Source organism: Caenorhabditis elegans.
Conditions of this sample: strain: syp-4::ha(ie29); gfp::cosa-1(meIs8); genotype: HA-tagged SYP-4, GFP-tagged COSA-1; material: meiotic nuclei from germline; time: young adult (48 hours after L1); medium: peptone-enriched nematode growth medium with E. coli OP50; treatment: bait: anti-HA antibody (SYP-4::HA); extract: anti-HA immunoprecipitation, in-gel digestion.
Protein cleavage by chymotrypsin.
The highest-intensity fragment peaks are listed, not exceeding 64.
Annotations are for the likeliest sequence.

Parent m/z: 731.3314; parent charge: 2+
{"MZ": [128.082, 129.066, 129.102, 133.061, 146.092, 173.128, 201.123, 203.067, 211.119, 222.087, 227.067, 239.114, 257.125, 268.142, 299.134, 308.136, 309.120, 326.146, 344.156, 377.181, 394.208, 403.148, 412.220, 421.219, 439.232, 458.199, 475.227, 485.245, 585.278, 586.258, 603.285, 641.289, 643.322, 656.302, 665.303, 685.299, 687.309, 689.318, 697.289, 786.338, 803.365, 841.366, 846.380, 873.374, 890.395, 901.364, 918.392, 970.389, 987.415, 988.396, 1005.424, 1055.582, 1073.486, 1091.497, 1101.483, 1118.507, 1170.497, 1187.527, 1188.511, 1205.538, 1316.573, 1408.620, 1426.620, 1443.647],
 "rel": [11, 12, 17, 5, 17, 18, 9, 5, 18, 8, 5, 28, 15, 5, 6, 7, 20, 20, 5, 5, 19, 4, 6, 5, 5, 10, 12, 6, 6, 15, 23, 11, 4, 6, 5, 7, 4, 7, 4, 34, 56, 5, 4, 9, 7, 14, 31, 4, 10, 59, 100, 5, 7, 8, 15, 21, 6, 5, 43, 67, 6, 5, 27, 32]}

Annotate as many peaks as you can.
133.06 -> y1; 475.23 -> y4; 603.29 -> y5; 803.37 -> y7; 918.39 -> y8; 1005.42 -> y9; 1118.51 -> y10; 1205.54 -> y11; 257.13 -> b2; 344.16 -> b3; 665.30 -> b12^2+; 458.20 -> y4-17; 585.28 -> y5-18; 586.26 -> y5-17; 786.34 -> y7-17; 901.36 -> y8-17; 987.42 -> y9-18; 988.40 -> y9-17; 1101.48 -> y10-17; 1187.53 -> y11-18; 1188.51 -> y11-17; 1316.57 -> y12-17; 239.11 -> b2-18; 326.15 -> b3-18; 439.23 -> b4-18; 641.29 -> b6-18; 841.37 -> b8-18; 656.30 -> b12-18^2+; 173.13 -> int. SI-28; 201.12 -> int. SI; 203.07 -> int. SD; 403.15 -> int. SDAE; 485.25 -> int. AEQR

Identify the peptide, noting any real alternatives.
QQSISDAEQRGEN
Chance of being right: 0.99